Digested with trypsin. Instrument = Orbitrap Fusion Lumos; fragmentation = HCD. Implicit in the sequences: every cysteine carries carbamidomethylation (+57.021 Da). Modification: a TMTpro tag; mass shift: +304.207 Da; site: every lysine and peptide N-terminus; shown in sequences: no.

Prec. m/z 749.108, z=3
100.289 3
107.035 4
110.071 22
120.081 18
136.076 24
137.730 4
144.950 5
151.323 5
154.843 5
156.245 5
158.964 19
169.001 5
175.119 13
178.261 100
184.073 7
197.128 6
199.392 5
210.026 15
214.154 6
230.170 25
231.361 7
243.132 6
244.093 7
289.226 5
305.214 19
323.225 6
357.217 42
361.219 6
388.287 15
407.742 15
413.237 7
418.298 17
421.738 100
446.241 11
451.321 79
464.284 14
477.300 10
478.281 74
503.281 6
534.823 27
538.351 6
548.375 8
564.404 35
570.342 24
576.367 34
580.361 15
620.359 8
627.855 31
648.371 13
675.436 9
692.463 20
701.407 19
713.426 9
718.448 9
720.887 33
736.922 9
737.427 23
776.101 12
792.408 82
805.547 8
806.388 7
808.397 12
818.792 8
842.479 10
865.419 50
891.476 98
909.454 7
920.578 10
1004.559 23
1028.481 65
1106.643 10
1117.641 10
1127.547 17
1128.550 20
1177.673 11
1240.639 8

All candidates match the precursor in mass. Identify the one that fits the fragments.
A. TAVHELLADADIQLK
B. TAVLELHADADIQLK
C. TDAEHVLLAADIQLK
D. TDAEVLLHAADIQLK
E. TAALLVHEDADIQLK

A

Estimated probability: 99%
Explained peaks: 110.071 (imm. H), 305.214 (intact tag), 357.217 (b4++), 413.237 (LLAD internal), 421.738 (b5++), 451.321 (y1), 477.300 (b2), 478.281 (b6++), 534.823 (b7++), 548.375 (a3), 564.404 (y2), 570.342 (b8++), 576.367 (b3), 627.855 (b9++), 675.436 (y3-NH3), 692.463 (y3), 713.426 (b4), 720.887 (b11++), 805.547 (y4), 920.578 (y5), 1106.643 (y7), 1177.673 (y8)
Looks chimeric with: ISDGDVILVYGCSSLVSR (3+), giving 175.119 (y1), 361.219 (y3), 620.359 (b3), 648.371 (y6), 792.408 (b5), 808.397 (y7), 865.419 (y8), 891.476 (b6), 1004.559 (b7), 1028.481 (y9), 1117.641 (b8), 1127.547 (y10), 1240.639 (y11)